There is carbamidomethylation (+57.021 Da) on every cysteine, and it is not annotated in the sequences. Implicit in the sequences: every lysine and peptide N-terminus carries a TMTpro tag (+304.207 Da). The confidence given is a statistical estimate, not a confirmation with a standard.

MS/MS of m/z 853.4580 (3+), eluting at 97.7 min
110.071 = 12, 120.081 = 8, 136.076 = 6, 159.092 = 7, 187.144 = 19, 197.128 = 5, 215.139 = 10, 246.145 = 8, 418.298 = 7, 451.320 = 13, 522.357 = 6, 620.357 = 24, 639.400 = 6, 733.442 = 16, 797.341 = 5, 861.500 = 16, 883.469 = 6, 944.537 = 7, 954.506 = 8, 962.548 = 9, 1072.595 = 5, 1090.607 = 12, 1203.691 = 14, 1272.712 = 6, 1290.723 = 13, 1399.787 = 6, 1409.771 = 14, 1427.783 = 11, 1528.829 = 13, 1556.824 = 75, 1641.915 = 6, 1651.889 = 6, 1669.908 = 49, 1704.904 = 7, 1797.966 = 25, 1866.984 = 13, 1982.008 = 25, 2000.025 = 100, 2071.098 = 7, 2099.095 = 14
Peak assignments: 246.145 (y2), 418.298 (b1), 620.357 (b3), 733.442 (b4), 861.500 (b5), 962.548 (b6), 1090.607 (b7), 1203.691 (b8), 1290.723 (b9), 1427.783 (b10), 1556.824 (b11), 1669.908 (b12), 1797.966 (b13), 2000.025 (b15), 2099.095 (b16), 944.537 (b6-H2O), 1072.595 (b7-H2O), 1272.712 (b9-H2O), 1409.771 (b10-H2O), 1651.889 (b12-H2O), 1866.984 (b14-H2O), 1982.008 (b15-H2O), 1399.787 (a10), 1528.829 (a11), 1641.915 (a12), 2071.098 (a16), 187.144 (int. LT-CO), 197.128 (int. LT-H2O), 215.139 (int. LT), 110.071 (immonium H)
Sequence: LSDLQTQLSHEIQSDVLTIN
Match confidence: 99%
Could also be: n/a
Formula: C104[13C]7H185N27[15N]2O39; Calculated mass: 2557.3560 Da; Precursor error: -1.5 ppm; Backbone bonds with an ion: 15 of 19; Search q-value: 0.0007; Protein match: DNA-directed RNA polymerase II subunit RPB3 (Polr2c, A0A8I6G683); Protein's organism: Rattus norvegicus

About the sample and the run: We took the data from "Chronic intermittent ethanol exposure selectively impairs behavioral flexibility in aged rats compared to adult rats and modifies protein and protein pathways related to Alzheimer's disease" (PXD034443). The specimen is from Rattus norvegicus. Cleaved with trypsin. Instrument = Q Exactive HF.